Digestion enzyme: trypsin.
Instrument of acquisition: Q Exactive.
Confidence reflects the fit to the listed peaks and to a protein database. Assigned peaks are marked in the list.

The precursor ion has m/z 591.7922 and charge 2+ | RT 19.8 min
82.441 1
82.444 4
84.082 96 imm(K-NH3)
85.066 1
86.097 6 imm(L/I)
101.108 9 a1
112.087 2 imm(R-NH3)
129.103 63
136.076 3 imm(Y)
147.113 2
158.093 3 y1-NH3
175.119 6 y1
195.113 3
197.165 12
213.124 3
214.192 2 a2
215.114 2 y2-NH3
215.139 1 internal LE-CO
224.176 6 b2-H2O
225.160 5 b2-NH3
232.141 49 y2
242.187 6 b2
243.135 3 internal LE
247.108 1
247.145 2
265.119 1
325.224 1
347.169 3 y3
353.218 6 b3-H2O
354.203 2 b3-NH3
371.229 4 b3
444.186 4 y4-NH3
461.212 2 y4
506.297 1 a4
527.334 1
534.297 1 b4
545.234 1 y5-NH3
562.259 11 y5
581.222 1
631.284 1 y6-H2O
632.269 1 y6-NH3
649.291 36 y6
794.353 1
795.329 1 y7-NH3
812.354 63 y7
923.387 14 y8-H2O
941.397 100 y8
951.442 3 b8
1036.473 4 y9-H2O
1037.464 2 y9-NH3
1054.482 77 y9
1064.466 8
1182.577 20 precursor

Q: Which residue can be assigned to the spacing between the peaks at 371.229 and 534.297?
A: With a residue mass of 163.063, tyrosine (Y) matches the gap of 163.068.

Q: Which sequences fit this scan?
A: KLEYSTNDGR
Confidence: 99%

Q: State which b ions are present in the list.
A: b2, b3, b4 and b8.